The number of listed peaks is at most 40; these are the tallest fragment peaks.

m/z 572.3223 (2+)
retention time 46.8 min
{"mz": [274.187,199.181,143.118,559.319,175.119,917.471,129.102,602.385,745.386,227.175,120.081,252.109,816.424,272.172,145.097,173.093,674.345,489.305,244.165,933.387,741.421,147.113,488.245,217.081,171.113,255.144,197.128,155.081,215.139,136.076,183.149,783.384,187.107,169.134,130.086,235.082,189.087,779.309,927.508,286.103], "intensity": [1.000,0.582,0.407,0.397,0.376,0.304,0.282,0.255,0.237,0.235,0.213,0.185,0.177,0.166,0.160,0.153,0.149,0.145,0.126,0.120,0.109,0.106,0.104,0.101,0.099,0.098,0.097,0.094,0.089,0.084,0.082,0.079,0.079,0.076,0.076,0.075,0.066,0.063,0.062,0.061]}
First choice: LLTAADGIDVR
Reliability: 99%
Calculated monoisotopic mass: 1142.6295 Da | Protein match: Peptidase family M20/M25/M40 protein (NFIA_055270, A1DN07) | Protein positions: 197-207 | Precursor neutral mass: 1142.630 Da
Interpreted peaks: 143.118 [GI-28 internal]; 145.097 [TA-28 internal]; 155.081 [TA-18 internal]; 171.113 [GI internal]; 173.093 [TA internal]; 175.119 [y1]; 197.128 [LT-18 internal]; 199.181 [a2]; 215.139 [LT internal]; 227.175 [b2]; 274.187 [y2]; 559.319 [y5]; 674.345 [y6]; 745.386 [y7]; 816.424 [y8]; 917.471 [y9]

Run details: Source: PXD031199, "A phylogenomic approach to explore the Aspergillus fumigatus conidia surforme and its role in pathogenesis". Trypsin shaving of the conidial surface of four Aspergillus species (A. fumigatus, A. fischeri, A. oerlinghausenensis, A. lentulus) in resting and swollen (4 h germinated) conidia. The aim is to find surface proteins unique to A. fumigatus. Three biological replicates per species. Sample conditions: material: conidial surface peptides (trypsin shaving); medium: potato dextrose agar. Protein cleavage by trypsin. What were the spectra measured on? Q Exactive HF.